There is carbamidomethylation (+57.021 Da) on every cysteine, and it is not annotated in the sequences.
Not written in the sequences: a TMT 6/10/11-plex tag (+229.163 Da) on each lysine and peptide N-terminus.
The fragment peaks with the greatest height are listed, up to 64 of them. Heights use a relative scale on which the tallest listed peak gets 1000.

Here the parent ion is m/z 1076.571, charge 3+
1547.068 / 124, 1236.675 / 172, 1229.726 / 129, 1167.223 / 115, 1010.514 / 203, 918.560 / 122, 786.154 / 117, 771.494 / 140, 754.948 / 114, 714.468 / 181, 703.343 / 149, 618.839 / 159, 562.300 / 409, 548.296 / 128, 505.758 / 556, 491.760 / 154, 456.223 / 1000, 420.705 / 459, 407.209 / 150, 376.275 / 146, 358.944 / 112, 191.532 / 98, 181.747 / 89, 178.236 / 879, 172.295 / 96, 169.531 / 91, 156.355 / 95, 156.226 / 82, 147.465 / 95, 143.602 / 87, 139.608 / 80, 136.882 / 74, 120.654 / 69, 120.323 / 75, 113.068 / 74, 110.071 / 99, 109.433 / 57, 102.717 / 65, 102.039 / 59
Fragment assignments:
y1 +K	376.275
y4 +PQI	714.468
y5 +G	771.494
y6 +F	918.560
b5	703.343
b6++ +H	420.705
b7++ +A	456.223
b8 +V	1010.514
b8++	505.758
b9++ +L	562.300
b10 +L	1236.675
b10++	618.839
imm(H)	110.071
Peptide: TGEGEHAVLLLPGM[Oxidation]LGSGETDFGPQIK (prob. 90%)
PTMs: oxidation on M14
Share of listed intensity explained: 53%
Backbone bonds with an ion: 10 of 26
Protein: AB hydrolase-1 domain-containing protein (BPHL, A0ABI7ZMW6)
Location: 56-82
Species: Felis catus
Residues the ladder does not order: T1-E5, L11-D21, P24-I26

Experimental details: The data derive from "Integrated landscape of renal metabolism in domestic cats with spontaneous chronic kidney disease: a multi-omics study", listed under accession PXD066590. organism=Felis catus. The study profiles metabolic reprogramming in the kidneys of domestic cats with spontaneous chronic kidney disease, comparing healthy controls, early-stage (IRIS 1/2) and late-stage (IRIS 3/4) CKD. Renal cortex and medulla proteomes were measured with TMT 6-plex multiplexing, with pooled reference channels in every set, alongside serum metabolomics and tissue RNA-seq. Recorded for this sample: material: kidney cortex. Peptides were generated by digestion with trypsin. The mass spectrometer was Orbitrap Fusion Lumos.